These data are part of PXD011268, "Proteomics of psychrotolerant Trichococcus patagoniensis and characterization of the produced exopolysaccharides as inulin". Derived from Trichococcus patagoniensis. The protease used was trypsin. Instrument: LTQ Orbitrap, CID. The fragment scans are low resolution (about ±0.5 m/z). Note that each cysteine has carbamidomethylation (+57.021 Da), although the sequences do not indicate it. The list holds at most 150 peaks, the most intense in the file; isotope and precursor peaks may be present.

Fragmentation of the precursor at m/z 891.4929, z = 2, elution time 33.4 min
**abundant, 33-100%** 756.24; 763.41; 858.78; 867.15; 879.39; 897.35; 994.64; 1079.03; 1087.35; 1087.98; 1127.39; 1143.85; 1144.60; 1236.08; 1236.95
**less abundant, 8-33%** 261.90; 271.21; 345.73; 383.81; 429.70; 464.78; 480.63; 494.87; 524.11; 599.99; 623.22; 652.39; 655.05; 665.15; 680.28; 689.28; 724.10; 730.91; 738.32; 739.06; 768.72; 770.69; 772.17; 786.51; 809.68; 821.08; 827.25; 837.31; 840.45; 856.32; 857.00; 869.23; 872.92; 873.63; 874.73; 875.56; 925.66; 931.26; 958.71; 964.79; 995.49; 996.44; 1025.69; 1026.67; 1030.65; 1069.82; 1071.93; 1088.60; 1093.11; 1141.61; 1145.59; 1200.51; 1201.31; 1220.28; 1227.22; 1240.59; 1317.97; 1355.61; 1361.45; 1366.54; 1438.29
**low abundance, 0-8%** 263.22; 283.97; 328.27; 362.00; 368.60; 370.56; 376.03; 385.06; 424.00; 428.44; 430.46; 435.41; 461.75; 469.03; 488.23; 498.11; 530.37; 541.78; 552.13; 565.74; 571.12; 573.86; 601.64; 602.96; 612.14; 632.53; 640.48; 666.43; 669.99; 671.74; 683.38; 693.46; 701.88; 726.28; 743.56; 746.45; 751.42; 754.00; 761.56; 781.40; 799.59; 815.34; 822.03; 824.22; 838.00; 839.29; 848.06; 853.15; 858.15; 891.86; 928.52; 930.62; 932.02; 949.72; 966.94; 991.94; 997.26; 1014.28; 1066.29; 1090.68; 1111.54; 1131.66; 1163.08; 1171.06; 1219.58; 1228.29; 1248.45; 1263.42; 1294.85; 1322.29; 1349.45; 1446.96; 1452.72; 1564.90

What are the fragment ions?
897.35 y9
1127.39 y11 +TE
1240.59 y12 +L
1355.61 y13 +D
756.24 b7
1366.54 b13
726.28 y7-17
524.11 b5-18
738.32 b7-18
1349.45 b13-17

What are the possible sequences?
ELIADLTEPGQQAVVAK
How sure: confident
Competing matches: nothing close

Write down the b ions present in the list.
b7 and b13.

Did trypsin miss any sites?
The peptide contains none.

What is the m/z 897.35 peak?
Ion y9 is the peak at m/z 897.35: the last 9 residues (PGQQAVVAK), charge 1+.

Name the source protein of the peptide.
GTPase Obg (obg, A0A2T5IKC8), residues 104 to 120.